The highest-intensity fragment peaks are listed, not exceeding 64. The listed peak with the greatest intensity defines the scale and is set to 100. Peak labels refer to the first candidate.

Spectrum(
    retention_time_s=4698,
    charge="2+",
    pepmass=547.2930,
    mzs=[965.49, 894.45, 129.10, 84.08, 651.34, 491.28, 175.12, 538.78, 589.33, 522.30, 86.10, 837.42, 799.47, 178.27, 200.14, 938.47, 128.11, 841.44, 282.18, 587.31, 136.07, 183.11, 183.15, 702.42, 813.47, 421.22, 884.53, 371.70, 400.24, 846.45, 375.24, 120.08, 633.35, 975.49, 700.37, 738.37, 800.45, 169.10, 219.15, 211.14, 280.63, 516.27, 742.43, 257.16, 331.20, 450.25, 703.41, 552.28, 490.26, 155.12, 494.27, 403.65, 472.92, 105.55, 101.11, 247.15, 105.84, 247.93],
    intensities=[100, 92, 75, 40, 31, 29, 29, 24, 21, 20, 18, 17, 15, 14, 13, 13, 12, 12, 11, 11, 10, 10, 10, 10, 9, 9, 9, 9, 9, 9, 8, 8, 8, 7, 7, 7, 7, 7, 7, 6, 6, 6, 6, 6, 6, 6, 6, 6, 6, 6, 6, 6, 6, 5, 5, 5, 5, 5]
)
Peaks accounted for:
- 175.12: y1
- 522.30: y4
- 651.34: y5
- 837.42: y6
- 894.45: y7
- 965.49: y8
- 200.14: b2
- 257.16: b3
- 183.11: b2-NH3
- 101.11: a1
- 538.78: parent-NH3++
- 84.08: imm. K-NH3
- 86.10: imm. L/I
- 136.07: imm. Y
Peptide: KAGWEAYLR
Probability correct: 0.99
Close rivals: none found
Elemental formula: C51H76N14O13 | Theoretical neutral mass: 1092.5716 Da | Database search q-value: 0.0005 | Stretches of unproven order: A6-L8

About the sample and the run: The sample was digested using trypsin. The experiment used HCD for fragmentation.